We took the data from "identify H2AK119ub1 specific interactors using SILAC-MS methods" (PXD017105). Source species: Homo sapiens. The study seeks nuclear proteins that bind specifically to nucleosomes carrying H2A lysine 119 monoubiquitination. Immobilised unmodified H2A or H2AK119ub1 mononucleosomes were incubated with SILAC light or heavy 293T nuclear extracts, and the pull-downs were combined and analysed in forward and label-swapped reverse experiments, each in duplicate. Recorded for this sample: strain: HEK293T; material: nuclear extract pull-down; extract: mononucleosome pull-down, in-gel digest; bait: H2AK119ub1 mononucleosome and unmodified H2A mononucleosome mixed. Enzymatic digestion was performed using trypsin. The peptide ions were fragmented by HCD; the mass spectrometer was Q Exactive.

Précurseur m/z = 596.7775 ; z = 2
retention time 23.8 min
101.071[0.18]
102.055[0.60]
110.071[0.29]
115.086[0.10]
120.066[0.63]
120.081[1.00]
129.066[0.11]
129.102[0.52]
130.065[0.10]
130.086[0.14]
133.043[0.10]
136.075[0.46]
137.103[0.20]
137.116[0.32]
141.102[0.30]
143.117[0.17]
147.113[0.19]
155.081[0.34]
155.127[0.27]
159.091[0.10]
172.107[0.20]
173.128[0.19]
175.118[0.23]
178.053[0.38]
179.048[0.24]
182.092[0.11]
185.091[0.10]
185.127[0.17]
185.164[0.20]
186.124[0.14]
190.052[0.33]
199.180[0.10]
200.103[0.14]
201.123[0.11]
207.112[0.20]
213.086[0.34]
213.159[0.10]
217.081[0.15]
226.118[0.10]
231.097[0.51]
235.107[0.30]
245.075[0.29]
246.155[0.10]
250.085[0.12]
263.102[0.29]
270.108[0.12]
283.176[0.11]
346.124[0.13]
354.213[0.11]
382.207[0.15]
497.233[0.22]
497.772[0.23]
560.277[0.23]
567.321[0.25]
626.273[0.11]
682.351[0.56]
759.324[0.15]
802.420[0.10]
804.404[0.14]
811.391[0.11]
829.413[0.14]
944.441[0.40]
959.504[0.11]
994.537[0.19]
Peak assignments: 102.055 [y1-H2O]; 120.066 [y1]; 120.081 [Imm-F]; 226.118 [b5-NH3++]; 231.097 [y2-H2O]; 283.176 [b2]; 346.124 [y3-H2O]; 354.213 [b3]; 382.207 [internal-PAGGV]; 497.233 [internal-PAGGVD]; 567.321 [b6]; 682.351 [b7]; 829.413 [b8]; 944.441 [b9]
Rank 1: K[+57.0215]PAGGVDFDET
Match confidence: low
Competing matches: [+57.0215]-KPAGGVDFDET [very low]
Same sequence; the site is what is uncertain.
Neutral mass: 1191.540 Da